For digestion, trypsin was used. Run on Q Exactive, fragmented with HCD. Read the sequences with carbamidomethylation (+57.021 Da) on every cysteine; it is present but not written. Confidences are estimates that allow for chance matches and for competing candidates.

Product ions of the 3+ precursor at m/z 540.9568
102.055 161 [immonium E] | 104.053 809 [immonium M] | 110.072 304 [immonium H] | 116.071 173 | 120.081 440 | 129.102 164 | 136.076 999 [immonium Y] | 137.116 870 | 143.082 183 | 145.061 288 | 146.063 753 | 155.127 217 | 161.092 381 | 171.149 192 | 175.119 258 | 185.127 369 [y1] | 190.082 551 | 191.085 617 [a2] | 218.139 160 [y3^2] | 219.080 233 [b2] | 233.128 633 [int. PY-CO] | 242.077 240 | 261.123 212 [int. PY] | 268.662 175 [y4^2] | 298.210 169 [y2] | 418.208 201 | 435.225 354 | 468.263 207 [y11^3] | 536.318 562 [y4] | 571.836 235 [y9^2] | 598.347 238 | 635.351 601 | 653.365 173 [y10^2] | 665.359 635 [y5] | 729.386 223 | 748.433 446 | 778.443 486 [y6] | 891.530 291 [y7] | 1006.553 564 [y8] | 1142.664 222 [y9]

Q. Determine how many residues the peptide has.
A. 13 residues long.

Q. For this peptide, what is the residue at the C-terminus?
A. Arginine [R].

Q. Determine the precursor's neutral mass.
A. The value is 1619.849 Da, the product of (m/z − 1.00728) and 3.

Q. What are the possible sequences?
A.
  MSPYK[+8.0142]DILETHLR[+10.0083] (99%)